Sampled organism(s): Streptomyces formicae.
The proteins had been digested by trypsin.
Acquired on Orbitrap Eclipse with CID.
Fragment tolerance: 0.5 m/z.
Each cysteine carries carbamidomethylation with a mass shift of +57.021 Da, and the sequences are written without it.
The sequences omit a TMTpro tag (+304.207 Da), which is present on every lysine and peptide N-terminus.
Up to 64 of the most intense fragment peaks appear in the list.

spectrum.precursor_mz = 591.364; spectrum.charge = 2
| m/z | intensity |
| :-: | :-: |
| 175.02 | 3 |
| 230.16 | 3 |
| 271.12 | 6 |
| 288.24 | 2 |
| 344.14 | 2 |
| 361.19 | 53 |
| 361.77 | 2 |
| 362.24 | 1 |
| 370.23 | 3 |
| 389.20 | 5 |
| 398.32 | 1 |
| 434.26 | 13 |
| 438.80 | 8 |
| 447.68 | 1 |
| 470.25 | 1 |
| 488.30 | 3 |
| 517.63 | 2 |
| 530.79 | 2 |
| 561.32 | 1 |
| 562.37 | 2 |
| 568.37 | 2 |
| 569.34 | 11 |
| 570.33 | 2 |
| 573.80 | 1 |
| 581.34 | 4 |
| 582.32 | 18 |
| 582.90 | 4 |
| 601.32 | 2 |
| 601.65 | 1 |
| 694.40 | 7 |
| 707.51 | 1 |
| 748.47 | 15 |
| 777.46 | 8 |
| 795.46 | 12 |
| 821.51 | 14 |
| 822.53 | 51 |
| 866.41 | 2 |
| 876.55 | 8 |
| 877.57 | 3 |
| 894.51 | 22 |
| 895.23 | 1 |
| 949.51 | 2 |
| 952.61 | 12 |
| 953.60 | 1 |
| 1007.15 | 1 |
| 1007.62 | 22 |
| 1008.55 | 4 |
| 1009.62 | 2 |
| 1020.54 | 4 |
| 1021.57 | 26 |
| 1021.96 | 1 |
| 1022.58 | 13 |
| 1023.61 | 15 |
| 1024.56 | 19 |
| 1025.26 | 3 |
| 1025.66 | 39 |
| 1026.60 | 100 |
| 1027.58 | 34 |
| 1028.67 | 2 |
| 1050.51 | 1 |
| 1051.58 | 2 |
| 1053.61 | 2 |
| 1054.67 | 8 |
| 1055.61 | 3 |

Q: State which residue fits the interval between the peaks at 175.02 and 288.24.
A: Observed 113.22, residue mass 113.08, matched to leucine or isoleucine (L/I).

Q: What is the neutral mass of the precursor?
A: The neutral mass is 1180.713 Da, from (m/z − 1.00728) × 2.

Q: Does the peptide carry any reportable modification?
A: Nope.

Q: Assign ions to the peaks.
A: {"y1": 175.02, "y2-NH3": 271.12, "y2": 288.24, "y3-NH3": 370.23, "b1": 434.26, "y4": 488.30, "b2": 581.34, "precursor-H2O 2+": 582.32, "b3": 694.40, "y6": 748.47, "b4-H2O": 777.46, "b4": 795.46, "b5-H2O": 876.55, "b5-H2O iso1": 877.57, "b5": 894.51, "b6": 1007.62, "b6 iso1": 1008.55}

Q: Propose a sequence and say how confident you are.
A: EFLTVLR
Certainty: almost certain
Close rivals: none in contention

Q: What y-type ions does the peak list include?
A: y1, y2, y4 and y6.

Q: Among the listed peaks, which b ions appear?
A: b1, b2, b3, b4, b5 and b6.

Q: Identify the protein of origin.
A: DJ-1/PfpI family protein (J4032_31905, A0ABY3WVX7), residues 176 to 182 (shared; other genes: 1).

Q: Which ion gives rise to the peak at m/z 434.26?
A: At m/z 434.26: b1, corresponding to the first residue (E), charge 1+.